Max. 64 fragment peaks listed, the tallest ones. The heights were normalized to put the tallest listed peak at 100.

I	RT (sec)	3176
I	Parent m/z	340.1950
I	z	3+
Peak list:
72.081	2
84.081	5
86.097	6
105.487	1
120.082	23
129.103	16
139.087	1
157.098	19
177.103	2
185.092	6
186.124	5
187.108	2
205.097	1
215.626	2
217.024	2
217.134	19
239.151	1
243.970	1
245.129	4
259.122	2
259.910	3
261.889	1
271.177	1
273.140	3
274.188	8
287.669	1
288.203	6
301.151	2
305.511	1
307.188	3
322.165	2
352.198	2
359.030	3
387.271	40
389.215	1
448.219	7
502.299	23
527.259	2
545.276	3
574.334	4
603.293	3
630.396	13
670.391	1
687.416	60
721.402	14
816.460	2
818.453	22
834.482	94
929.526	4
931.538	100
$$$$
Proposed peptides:
1. SPFGKDVRL [secure, 99%]
PTMs: none; Formula: C46H75N13O13; Calculated mass: 1017.5607 Da; Mass error: +2.4 ppm; Bond coverage: 7 of 8; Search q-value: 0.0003; Measured neutral mass: 1017.563 Da; Residues whose order the peaks leave open: R8-L9
Peak annotations: 72.081 V immonium, 84.081 K-NH3 immonium, 86.097 L/I immonium, 120.082 F immonium, 157.098 a_2, 177.103 internal-FG-CO, 185.092 b_2, 186.124 internal-GK, 205.097 internal-FG, 217.134 internal-PF-CO, 245.129 internal-PF, 271.177 y_2-NH3, 288.203 y_2, 301.151 internal-GKD, 307.188 y_5-NH3(2+), 387.271 y_3, 448.219 internal-FGKD, 502.299 y_4, 545.276 internal-PFGKD, 630.396 y_5, 670.391 y_6-NH3, 687.416 y_6, 834.482 y_7, 931.538 y_8

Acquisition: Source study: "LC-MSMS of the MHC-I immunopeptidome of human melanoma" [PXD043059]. Material from Homo sapiens was analysed. Sample conditions: extract: MHC class I immunoprecipitated peptides. The peptides went into the measurement without being digested by a protease. The instrument used was orbitrap.